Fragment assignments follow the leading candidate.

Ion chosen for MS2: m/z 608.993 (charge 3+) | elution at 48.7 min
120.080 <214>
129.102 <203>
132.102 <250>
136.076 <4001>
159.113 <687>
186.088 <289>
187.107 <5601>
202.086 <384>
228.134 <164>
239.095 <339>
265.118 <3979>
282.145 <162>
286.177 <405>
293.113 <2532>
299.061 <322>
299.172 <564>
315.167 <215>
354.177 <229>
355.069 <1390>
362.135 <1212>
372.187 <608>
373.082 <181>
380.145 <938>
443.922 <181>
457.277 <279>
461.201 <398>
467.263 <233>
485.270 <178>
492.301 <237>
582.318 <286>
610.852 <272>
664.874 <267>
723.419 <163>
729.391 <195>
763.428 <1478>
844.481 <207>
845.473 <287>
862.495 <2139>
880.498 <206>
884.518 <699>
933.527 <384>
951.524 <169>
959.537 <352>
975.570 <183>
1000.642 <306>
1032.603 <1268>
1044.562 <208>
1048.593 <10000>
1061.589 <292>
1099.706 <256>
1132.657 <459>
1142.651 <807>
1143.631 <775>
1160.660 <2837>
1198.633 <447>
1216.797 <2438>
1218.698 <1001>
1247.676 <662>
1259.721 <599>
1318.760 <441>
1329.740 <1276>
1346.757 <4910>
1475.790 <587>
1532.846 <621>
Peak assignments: y9 1048.59 | y2 187.11 | y12 1346.76 | imm Y 136.08 | a2 265.12 | b2 293.11 | int(PAFRYK) 763.43 | y12-NH3 1329.74 | b3-H2O 362.14 | y11 1218.70 | b3 380.15 | y14 1532.85 | int(SVQG) 372.19 | int(QGL) 299.17 | y3 286.18 | b4-H2O 461.20 | int(QG) 186.09 | int(SVQ) 315.17 | imm F 120.08 | y7 880.50 | int(VQ) 228.13 | y13(2+) 723.42
Peptide call: YESVQGLPAFRYKVPA (0.99)
Mods: none
Matched intensity: 64%
Cleavages seen: 8 of 15
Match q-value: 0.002
Protein's organism: Homo sapiens
Observed mass: 1823.957 Da
Order not fixed by the main ion series: Y1-E2, G6-L7, P8-A9, F10-K13, P15-A16

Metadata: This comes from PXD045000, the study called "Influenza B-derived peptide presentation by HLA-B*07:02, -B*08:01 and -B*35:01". The sample originates from Homo sapiens. Experimental condition: strain: C1R.B*07:02; material: B-lymphoblastoid cells; genotype: transfected with HLA-B*07:02; treatment: uninfected; extract: HLA class I peptides immunopurified with W6/32 antibody; fraction: pool 3. No protease was used to prepare these peptides. Acquisition was done on Q Exactive.